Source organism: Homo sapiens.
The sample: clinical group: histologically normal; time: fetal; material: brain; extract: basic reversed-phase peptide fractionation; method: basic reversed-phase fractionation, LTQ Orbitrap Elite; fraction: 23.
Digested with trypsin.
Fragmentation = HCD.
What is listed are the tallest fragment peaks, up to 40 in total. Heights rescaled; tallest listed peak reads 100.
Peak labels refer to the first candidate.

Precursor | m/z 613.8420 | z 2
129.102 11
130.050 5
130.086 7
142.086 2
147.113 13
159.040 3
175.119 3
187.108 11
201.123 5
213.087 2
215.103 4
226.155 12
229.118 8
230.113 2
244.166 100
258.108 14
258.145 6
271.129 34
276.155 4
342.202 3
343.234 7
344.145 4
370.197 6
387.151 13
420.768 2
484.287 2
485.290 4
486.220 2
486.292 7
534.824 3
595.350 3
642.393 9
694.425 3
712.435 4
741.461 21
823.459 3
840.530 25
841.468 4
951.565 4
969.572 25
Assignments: 129.102 [y1-H2O], 130.086 [y1-NH3], 147.113 [y1], 159.040 [b1], 201.123 [internal-VE-CO], 229.118 [internal-VE], 230.113 [a2], 258.108 [b2], 258.145 [y2-H2O], 276.155 [y2], 387.151 [b3], 420.768 [y7 2+], 484.287 [internal-EVVR], 485.290 [y8 2+], 486.220 [b4], 486.292 [y4], 534.824 [y9 2+], 642.393 [y5], 741.461 [y6], 840.530 [y7], 951.565 [y8-H2O], 969.572 [y8]
Peptide candidates:
1) (+43.01)-DVEVVRPLEK [confident, 99%]
Mods: carbamylation on the N-terminus; Molecular formula: C53H91N15O18; Theoretical neutral mass: 1225.6667 Da; Precursor mass error: +2.3 ppm; Intensity explained: 47%; From protein: Nestin (NES, P48681); Position in protein: 599-608; Neutral mass: 1225.669 Da